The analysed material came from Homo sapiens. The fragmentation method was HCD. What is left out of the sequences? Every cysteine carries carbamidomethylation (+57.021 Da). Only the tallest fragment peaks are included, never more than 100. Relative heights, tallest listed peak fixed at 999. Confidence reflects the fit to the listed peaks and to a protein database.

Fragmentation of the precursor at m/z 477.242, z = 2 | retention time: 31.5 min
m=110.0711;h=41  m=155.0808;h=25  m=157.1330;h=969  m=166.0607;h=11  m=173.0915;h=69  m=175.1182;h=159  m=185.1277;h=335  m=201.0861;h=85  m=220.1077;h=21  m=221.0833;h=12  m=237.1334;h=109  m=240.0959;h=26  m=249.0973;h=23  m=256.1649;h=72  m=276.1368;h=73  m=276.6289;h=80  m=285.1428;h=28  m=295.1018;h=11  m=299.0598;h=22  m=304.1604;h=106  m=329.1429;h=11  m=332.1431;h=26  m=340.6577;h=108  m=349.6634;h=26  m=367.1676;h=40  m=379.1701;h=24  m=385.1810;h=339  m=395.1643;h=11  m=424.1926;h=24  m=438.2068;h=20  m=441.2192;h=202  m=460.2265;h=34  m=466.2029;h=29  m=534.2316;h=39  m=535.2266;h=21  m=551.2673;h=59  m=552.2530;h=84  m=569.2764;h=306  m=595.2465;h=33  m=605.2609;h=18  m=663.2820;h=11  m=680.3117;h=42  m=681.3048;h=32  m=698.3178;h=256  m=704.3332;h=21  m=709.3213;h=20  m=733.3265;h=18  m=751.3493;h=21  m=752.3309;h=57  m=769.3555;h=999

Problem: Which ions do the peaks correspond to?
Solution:
y1	175.1182
y2	304.1604
y3	441.2192
y4	569.2764
y4²⁺	285.1428
y5	698.3178
y5²⁺	349.6634
y6	769.3555
y6²⁺	385.1810
b2	185.1277
b3	256.1649
y3-NH3	424.1926
y4-H2O	551.2673
y4-NH3	552.2530
y4-H2O²⁺	276.1368
y4-NH3²⁺	276.6289
y5-H2O	680.3117
y5-H2O²⁺	340.6577
y6-H2O	751.3493
y6-NH3	752.3309
a2	157.1330
internal-AE-CO	173.0915
internal-AE	201.0861
internal-AEQ	329.1429
internal-EQH	395.1643
internal-AEQH	466.2029
imm. H	110.0711

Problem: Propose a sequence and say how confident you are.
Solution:
1. AIAEQHER	confident

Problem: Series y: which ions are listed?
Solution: y1, y2, y3, y4, y5 and y6.

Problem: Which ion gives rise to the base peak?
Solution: m/z 769.3555 is y6: the last 6 residues (AEQHER), charge 1+.